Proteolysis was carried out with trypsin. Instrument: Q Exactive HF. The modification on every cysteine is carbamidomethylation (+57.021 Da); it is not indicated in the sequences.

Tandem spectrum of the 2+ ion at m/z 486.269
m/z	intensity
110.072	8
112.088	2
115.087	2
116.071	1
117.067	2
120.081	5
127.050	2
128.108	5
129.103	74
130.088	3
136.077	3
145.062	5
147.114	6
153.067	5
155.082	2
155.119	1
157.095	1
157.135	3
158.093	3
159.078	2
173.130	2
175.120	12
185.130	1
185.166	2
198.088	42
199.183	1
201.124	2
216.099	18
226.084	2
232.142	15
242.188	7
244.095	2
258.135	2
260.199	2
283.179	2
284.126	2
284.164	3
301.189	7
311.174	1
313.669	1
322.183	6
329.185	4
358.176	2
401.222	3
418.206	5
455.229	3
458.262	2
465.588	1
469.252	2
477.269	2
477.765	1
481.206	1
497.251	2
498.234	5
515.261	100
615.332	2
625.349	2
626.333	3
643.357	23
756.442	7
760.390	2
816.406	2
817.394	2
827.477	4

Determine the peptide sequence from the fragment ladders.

The precursor at m/z 486.269 with charge 2+ has a neutral mass of 970.523 Da.

y ladder, read from the C-terminal end, beginning with water plus a proton (19.018):
y1 175.120: +156.102 = R
y2 232.142: +57.022 = G
y ion 418.206: +186.064 = possibly W, or A + D, or E + G
y ion 515.261: +97.055 = P
y ion 643.357: +128.096 = K
y ion 756.442: +113.085 = L/I
y ion 827.477: +71.035 = A
Gap between the last y ion and the whole peptide (MH+): 144.05 = possibly G + S

b-ion ladder, read starting at the N-terminus, from a single proton (1.007):
b2 145.062: +144.055 = possibly G + S
b3 216.099: +71.037 = A
b4 329.185: +113.086 = L/I

Sequence with mass gaps: [144.055 Da]ALKP[186.064 Da]GR. I and L are not distinguished.

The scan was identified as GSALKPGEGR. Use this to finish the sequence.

The gap of 144.055 is GS, calculated 144.053.
The gap of 186.064 is GE, calculated 186.064.
The whole peptide comes to 970.520 Da, against 970.523 measured.

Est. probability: 99%
Annotated peaks:
| m/z | ion |
|---|---|
| 515.26 | y5+ |
| 198.09 | b3-H2O+ |
| 643.36 | y6+ |
| 216.10 | b3+ |
| 232.14 | y2+ |
| 175.12 | y1+ |
| 242.19 | internal-LK |
| 756.44 | y7+ |
| 301.19 | a4+ |
| 322.18 | y6++ |
| 418.21 | y4+ |
| 498.23 | y5-NH3+ |
| 145.06 | b2+ |
| 329.19 | b4+ |
| 827.48 | y8+ |
| 157.14 | internal-AL-CO |
| 626.33 | y6-NH3+ |
| 158.09 | y1-NH3+ |
| 112.09 | imm R-NH3 |
| 284.13 | internal-PGE |
| 258.14 | y5++ |
| 117.07 | a2+ |
| 155.08 | internal-PG |
| 244.10 | internal-GEG |
| 477.27 | parent-H2O++ |
| 497.25 | y5-H2O+ |
| 159.08 | internal-SA |
| 127.05 | b2-H2O+ |
| 226.08 | internal-GEG-H2O |
| 625.35 | y6-H2O+ |
| 283.18 | internal-KPG |
| 185.13 | internal-AL |
| 311.17 | b4-H2O+ |
| 313.67 | y6-NH3++ |